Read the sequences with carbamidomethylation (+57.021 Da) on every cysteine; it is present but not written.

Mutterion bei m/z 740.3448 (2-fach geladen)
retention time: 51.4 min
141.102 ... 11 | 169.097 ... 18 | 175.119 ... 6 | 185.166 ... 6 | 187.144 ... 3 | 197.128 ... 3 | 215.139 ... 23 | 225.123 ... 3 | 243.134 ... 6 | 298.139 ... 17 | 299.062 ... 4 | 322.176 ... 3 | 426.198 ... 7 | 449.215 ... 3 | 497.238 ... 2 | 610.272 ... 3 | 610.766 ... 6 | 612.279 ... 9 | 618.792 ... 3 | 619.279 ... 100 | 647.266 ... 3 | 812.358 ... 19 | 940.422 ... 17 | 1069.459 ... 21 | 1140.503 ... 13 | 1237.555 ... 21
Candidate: EIPAEVYEDMQR
Confidence in the match: 90%
Mods: none; Chemical formula: C63H98N16O23S; Backbone bonds with an ion: 5 of 11; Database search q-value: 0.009; From protein: Coiled-coil domain containing 83 (Ccdc83, D3YUZ0); Protein positions: 382-393
Peak assignments: y10²⁺ = 619.279; a2 = 215.139; y10 = 1237.555; y8 = 1069.459; internal PA = 169.097; internal PAE = 298.139; y7 = 940.422; y9 = 1140.503; internal PA-CO = 141.102; y1 = 175.119; y10-NH3²⁺ = 610.766; b2 = 243.134; b3-H2O = 322.176; y10-H2O²⁺ = 610.272; b2-H2O = 225.123

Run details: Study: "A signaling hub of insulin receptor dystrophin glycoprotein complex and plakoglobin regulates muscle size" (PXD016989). The sample originates from Mus musculus. Recorded for this sample: extract: anion exchange (Resource Q) protein complex fraction, SDS-PAGE lane in-gel digest. Proteins were cut into peptides with trypsin. Tandem mass spectra were obtained on Q Exactive by means of HCD fragmentation.